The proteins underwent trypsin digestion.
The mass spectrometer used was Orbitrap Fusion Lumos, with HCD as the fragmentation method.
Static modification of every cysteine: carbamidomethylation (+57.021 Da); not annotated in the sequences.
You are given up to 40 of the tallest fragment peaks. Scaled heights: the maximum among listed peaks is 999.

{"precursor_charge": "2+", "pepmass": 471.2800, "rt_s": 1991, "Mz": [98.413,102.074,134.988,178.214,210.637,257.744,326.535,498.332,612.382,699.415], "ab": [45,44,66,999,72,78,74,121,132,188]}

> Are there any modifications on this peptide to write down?
Yes: a diglycine remnant of ubiquitin on K1.

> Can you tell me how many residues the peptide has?
It has 7 residues.

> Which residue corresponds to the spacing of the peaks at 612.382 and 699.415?
Gap: 87.033 | Match: serine (S) | Residue mass: 87.032

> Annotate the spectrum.
- 699.415: y(6)
- 612.382: y(5)
- 498.332: y(4)

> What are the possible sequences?
  K[GG]SNPIIR (firm, 99%)

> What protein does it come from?
NADH-cytochrome b5 reductase 3 (CYB5R3, P00387), residues 164 to 170.